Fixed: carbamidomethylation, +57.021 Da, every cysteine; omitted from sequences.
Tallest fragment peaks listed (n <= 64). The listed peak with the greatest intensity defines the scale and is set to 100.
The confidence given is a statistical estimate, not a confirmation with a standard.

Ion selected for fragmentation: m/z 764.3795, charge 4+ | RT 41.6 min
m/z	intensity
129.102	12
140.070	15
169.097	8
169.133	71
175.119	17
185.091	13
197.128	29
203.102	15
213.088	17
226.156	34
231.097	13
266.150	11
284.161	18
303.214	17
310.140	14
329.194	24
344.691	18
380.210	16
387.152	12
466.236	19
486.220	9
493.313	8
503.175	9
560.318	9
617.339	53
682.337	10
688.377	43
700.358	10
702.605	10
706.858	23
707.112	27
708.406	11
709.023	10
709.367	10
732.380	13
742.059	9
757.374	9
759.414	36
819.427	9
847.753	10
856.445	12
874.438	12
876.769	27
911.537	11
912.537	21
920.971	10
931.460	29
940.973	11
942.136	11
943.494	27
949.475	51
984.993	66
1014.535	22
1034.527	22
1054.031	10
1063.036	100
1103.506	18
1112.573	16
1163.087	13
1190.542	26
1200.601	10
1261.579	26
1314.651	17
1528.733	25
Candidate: ETPVSSETVGVAGSPKPAVASGDGDAAGGAEKR
Est. probability: 99%
Modified residues: none; Formula: C126H208N38O50; Error: -0.4 ppm; Explained intensity: 80%; Cleavages seen: 22 of 32; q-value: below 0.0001; Taxon: Toxoplasma gondii; Measured neutral mass: 3053.489 Da
Labelled peaks: {"169.10": "internal-PA", "169.13": "internal-PV-CO", "175.12": "y1", "185.09": "internal-SP", "197.13": "internal-PV", "203.10": "a2", "213.09": "b2-H2O", "226.16": "internal-PK", "231.10": "b2", "266.15": "internal-PVS-H2O", "284.16": "internal-PVS", "303.21": "y2", "310.14": "b3-H2O", "344.69": "y7²⁺", "380.21": "y8²⁺", "466.24": "y10²⁺", "493.31": "internal-PKPAV", "560.32": "y5", "617.34": "y6", "688.38": "y7", "706.86": "y31⁴⁺", "707.11": "y31⁴⁺ M+1", "709.02": "y24³⁺", "742.06": "y25³⁺", "759.41": "y8", "847.75": "y28³⁺", "874.44": "y9", "876.77": "y29³⁺", "920.97": "y20²⁺", "931.46": "y10", "940.97": "y21-NH3²⁺", "942.14": "y31³⁺", "949.48": "y21²⁺", "984.99": "y22²⁺", "1034.53": "y23²⁺", "1054.03": "b23-NH3²⁺", "1063.04": "y24²⁺", "1103.51": "y12", "1112.57": "y25²⁺", "1163.09": "y26²⁺", "1190.54": "y13", "1261.58": "y14", "1314.65": "y29²⁺", "1528.73": "y17"}

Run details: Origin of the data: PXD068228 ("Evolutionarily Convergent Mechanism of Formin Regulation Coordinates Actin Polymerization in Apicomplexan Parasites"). The specimen is from Toxoplasma gondii ME49. Experimental condition: strain: ME49; extract: in-gel tryptic digest. The protease here was trypsin. Run on Orbitrap Eclipse.